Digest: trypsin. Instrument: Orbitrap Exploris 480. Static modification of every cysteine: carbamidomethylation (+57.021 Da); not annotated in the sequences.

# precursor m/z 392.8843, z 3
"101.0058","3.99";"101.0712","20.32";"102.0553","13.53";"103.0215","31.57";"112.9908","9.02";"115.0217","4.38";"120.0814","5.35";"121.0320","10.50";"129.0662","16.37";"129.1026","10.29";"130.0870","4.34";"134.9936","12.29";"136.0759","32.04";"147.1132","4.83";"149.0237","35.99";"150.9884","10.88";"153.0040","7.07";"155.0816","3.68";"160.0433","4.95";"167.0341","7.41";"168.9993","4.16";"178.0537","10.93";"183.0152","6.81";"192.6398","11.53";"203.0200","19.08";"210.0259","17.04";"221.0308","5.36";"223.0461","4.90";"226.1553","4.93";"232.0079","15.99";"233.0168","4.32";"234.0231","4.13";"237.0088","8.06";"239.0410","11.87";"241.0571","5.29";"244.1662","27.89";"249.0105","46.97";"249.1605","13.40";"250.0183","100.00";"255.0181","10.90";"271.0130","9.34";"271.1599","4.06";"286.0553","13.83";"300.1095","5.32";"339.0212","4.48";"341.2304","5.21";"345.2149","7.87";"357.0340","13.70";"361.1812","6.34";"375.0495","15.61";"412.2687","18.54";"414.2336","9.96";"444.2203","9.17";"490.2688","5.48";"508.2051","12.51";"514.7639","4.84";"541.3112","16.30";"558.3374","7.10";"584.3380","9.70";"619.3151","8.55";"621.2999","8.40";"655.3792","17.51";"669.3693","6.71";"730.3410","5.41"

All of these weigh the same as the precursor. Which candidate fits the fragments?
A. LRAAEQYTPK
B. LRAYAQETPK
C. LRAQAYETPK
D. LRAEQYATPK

Answer: A
Totals of matched b and y ions: 8 for A, 4 for B, 4 for C and 4 for D.

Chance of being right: 99%
Assigned peaks: immonium Q (101.0712) | immonium E (102.0553) | y1-H2O (129.1026) | y1-NH3 (130.0870) | immonium Y (136.0759) | y1 (147.1132) | y2-H2O (226.1553) | y2 (244.1662) | b5^2+ (271.1599) | b3 (341.2304) | y3 (345.2149) | b4 (412.2687) | y4-H2O (490.2688) | b5 (541.3112) | y5-NH3 (619.3151) | b6 (669.3693)